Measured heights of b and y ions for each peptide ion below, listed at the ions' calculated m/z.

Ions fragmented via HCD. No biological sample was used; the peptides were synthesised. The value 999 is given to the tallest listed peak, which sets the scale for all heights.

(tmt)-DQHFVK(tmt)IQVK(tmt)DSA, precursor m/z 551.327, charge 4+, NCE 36
-----
305.661;999 (b3++)
345.197;886 (b1)
379.195;628 (b4++)
405.241;919 (b6+++)
428.729;193 (b5++)
442.936;338 (b7+++)
473.256;886 (b2)
485.622;322 (b8+++)
495.295;48 (y7++)
518.645;64 (b9+++)
607.358;242 (b6++)
610.315;806 (b3)
620.037;64 (y12+++)
649.372;435 (y4)
673.924;741 (y8++)
723.458;854 (y9++)
727.930;48 (b8++)
748.440;693 (y5)
796.992;564 (y10++)
876.499;242 (y6)
989.583;161 (y7)
-----

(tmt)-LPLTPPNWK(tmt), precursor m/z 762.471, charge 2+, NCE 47
-----
343.254;999 (b1)
376.276;450 (y1)
387.229;60 (y4++)
435.755;80 (y5++)
440.307;170 (b2)
553.391;150 (b3)
562.355;280 (y2)
654.439;50 (b4)
676.398;170 (y3)
773.451;310 (y4)
870.503;300 (y5)
971.551;20 (y6)
-----

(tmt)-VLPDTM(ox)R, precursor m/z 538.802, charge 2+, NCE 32
-----
175.119;280 (y1)
322.154;10 (y2)
329.239;350 (b1)
423.202;599 (y3)
442.323;450 (b2)
635.282;100 (y5)
654.402;999 (b4)
748.366;90 (y6)
755.450;110 (b5)
902.485;40 (b6)
-----

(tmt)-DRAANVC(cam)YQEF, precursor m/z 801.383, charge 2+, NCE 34
-----
166.086;340 (y1)
295.129;20 (y2)
345.197;120 (b1)
379.211;250 (b5++)
423.187;20 (y3)
428.746;130 (b6++)
501.298;70 (b2)
508.761;999 (b7++)
572.335;20 (b3)
590.293;380 (b8++)
643.372;40 (b4)
654.322;649 (b9++)
718.843;290 (b10++)
757.415;170 (b5)
856.484;110 (b6)
1016.514;100 (b7)
1179.578;90 (b8)
1257.568;30 (y10)
1307.636;40 (b9)
-----

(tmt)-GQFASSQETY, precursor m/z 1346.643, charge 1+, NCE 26
-----
287.192;50 (b1)
415.250;190 (b2)
562.319;310 (b3)
633.356;539 (b4)
720.388;470 (b5)
807.420;320 (b6)
932.400;50 (y8)
935.478;490 (b7)
1060.458;20 (y9)
1064.521;999 (b8)
1165.569;769 (b9)
-----

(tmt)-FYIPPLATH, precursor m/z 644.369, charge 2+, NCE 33
-----
156.077;679 (y1)
257.124;320 (y2)
328.162;120 (y3)
377.239;90 (b1)
538.298;20 (y5)
540.302;280 (b2)
635.351;330 (y6)
653.386;999 (b3)
748.435;10 (y7)
750.439;40 (b4)
960.576;90 (b6)
1031.613;120 (b7)
1132.660;110 (b8)
-----